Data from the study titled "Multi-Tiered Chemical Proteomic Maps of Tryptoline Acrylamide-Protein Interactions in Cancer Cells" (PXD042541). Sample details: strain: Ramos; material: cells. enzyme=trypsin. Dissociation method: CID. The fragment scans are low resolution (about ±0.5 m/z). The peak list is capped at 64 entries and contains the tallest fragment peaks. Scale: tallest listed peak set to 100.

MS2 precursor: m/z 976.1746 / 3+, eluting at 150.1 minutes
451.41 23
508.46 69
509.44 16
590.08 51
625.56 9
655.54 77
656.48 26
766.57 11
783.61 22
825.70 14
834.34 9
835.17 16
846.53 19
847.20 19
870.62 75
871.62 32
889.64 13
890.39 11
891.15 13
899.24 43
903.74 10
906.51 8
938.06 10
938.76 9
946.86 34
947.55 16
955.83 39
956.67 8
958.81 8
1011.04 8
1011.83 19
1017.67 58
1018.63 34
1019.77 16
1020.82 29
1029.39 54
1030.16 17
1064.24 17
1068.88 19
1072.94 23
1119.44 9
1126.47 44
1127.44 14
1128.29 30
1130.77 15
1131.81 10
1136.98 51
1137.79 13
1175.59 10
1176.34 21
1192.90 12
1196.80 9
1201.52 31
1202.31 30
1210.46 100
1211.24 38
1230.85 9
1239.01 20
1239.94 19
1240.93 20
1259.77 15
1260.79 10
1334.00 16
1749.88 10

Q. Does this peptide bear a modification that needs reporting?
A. Yes, the peptide carries a TMTpro tag on K12 and a TMTpro tag on K20.

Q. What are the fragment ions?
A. 451.41: y1, 508.46: y2, 509.44: y2 iso1, 655.54: y3, 656.48: y3 iso1, 766.57: y4-17, 783.61: y4, 825.70: b12-18^2+, 846.53: y9^2+, 870.62: y5, 871.62: y5 iso1, 899.24: b13^2+, 906.51: b8, 946.86: y11^2+, 955.83: b14^2+, 1011.04: y12^2+, 1017.67: y6, 1018.63: y6 iso1, 1029.39: b15^2+, 1068.88: y13^2+, 1072.94: b16^2+, 1126.47: y14^2+, 1130.77: y7, 1131.81: y7 iso1, 1136.98: b17^2+, 1210.46: b18^2+, 1239.01: b19^2+, 1259.77: y8, 1260.79: y8 iso1

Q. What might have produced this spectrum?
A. NFGEEVDDESLK[+304.2071]ELFSQFGK[+304.2071] - almost certain, 99%

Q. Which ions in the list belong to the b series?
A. b8, b13, b14, b15, b16, b17, b18 and b19.